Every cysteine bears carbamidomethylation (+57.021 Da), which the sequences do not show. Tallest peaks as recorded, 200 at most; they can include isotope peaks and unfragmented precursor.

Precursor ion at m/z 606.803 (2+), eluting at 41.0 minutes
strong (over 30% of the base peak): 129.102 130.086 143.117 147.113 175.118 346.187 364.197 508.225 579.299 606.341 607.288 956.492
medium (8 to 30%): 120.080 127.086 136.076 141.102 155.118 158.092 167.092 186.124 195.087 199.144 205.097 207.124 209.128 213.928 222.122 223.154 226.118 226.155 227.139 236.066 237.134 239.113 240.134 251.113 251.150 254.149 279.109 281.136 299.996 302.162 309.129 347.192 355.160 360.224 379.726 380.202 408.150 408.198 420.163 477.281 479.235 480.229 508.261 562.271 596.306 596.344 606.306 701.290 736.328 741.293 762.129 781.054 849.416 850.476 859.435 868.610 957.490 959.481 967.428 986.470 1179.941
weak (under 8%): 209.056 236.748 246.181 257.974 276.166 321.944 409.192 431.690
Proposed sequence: [Delta:H(2)C(2)]-ISHICTDNVK - 90%
Theoretical neutral mass: 1211.5969 Da
Bond coverage: 6 of 9
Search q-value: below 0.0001
Source protein: Phosphatidylinositol 3,4,5-trisphosphate 5-phosphatase 1 (INPP5D, Q92835)
Location: 502-511
Species: Homo sapiens
Ions assigned: 147.113: y1 +K | 246.181: y2 +V | 360.224: y3 +N | 736.328: y6 +CTD | 849.416: y7 +I | 986.470: y8 +H | 227.139: b2 +[Delta:H(2)C(2)]-IS | 364.197: b3 +H | 477.281: b4 +I | 967.428: b8 | 129.102: y1-H2O | 130.086: y1-NH3 | 209.128: b2-H2O | 346.187: b3-H2O | 199.144: a2 | 347.192: b3-H2O+i

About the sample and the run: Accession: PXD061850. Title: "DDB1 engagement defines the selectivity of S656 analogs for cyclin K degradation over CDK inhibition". The sample was taken from Homo sapiens. Recorded for this sample: strain: OCI-AML5; material: cells. The peptides come from proteins digested with trypsin. Instrument: Q Exactive HF (fragmentation by HCD).